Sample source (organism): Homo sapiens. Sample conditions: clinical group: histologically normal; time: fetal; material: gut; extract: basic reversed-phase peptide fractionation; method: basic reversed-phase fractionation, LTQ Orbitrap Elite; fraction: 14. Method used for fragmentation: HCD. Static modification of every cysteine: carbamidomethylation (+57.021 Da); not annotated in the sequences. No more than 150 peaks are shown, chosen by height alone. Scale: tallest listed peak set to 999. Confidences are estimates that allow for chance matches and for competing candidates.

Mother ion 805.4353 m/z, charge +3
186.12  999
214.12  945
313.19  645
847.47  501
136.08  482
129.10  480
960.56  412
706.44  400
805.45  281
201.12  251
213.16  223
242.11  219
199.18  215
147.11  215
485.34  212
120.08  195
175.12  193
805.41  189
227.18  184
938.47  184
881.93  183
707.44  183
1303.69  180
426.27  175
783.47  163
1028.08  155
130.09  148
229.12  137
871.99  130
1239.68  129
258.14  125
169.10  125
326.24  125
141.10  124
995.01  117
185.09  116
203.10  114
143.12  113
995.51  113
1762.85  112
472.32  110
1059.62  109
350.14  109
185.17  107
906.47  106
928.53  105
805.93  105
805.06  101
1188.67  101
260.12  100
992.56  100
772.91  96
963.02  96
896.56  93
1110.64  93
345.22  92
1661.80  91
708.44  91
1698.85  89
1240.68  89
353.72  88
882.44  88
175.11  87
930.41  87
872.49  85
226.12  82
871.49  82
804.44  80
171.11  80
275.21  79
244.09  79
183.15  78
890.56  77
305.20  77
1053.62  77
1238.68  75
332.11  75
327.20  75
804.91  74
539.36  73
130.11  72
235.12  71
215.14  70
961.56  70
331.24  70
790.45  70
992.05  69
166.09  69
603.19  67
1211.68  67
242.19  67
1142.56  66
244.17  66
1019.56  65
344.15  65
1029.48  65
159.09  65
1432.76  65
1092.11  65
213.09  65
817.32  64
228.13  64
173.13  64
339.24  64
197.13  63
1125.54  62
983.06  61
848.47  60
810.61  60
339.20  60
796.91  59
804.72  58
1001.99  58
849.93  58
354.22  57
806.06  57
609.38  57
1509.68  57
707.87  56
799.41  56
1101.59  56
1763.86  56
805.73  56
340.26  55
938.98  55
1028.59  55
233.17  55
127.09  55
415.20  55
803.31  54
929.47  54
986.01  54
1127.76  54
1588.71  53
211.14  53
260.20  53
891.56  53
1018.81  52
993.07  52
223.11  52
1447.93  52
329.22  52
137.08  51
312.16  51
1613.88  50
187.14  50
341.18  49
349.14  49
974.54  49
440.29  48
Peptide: NVVLLLTDDQDEVLGGM[+15.9949]TPLKK - near certain
Calculated mass: 2413.2774 Da | Cleavages seen: 15 of 21 | Protein's organism: Homo sapiens | Observed mass: 2413.284 Da | Order not fixed by the main ion series: N1-V2, D8-Q10, G16-T18, P19-L20
Labelled peaks:
186.12,a2
214.12,b2
313.19,b3
847.47,y8
129.10,y1-H2O
960.56,y9
147.11,y1
485.34,y4
938.47,y17++
881.93,y16++
1303.69,y12
426.27,b4
783.47,y8-CH4SO
130.09,y1-NH3
326.24,int. VLL
995.01,y18++
995.51,y18++ 13C
1762.85,y16
1059.62,y10
906.47,y17-CH4SO++
1188.67,y11
963.02,y18-CH4SO++
896.56,y9-CH4SO
1661.80,y15
1698.85,y16-CH4SO
882.44,y16++ 13C
275.21,y2
332.11,int. TDD
327.20,int. VLGG
539.36,b5
130.11,y1-H2O 13C
961.56,y9 13C
790.45,y7
344.15,int. DEV
228.13,int. LGG
339.24,int. PLK
848.47,y8 13C
849.93,y16-CH4SO++
707.87,y13-NH3++
1763.86,y16 13C
340.26,int. LLL
929.47,y17-H2O++
986.01,y18-H2O++
440.29,int. TPLK